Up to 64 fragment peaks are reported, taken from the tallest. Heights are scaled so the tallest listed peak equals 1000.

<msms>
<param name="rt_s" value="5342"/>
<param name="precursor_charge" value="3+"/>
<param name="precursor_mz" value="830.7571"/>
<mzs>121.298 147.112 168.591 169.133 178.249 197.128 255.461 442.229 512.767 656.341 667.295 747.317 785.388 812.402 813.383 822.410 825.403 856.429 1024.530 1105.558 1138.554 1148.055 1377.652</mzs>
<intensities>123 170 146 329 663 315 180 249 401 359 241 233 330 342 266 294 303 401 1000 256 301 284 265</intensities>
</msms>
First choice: PVMQSILQQAQQNPAALQEHMK
Confidence: 0.90
Modified residues: none
Chemical formula: C106H176N32O33S2
Neutral mass: 2489.249 Da
Specificity: one end was not made by the enzyme
Labelled peaks:
ion	m/z
y1	147.112
a2	169.133
b2	197.128
int ALQE	442.229
y9(2+)	512.767
b6	656.341
y6	785.388
y7	856.429
y9	1024.530
y10	1138.554
y12-NH3	1377.652

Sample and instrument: The sample: organism: Saccharomyces cerevisiae. Protein cleavage by trypsin. Fragmentation: HCD.